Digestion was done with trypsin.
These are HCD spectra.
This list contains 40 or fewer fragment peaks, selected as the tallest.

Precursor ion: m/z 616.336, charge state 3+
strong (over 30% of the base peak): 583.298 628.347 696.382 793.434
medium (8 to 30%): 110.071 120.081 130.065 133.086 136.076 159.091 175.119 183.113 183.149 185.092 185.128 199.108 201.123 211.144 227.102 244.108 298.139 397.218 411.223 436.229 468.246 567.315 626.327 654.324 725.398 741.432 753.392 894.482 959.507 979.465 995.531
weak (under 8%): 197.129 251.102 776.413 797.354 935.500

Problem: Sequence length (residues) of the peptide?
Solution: It contains 16 residues.

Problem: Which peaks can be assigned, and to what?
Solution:
mz,ion
175.119,y1 +R
436.229,y3 +NF
583.298,y4 +F
696.382,y5 +L
793.434,y6 +P
397.218,y6^2
894.482,y7 +T
995.531,y8 +T
197.129,b2 +VP
567.315,b6
753.392,b7 +W
776.413,y6-NH3
935.500,b9-H2O
725.398,a7
183.113,internal VT-H2O
183.149,internal PL-CO
185.128,internal AL
199.108,internal TP
201.123,internal VT
211.144,internal PL
227.102,internal PE
244.108,internal GW
298.139,internal PEA
411.223,internal PEAL
468.246,internal PEALG
654.324,internal PEALGW
120.081,imm(F)
159.091,imm(W)

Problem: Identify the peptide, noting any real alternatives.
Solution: VPEALGWVTTPLFNFR
Assignment confidence: confident, 99%
Runners-up: none in contention

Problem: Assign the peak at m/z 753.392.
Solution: The m/z 753.392 peak is b7, meaning the first 7 residues (VPEALGW), charge 1+.

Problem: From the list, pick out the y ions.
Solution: y1, y3, y4, y5, y6, y7 and y8.

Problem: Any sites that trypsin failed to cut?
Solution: The peptide contains none.

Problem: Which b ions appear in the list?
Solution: b2, b6 and b7.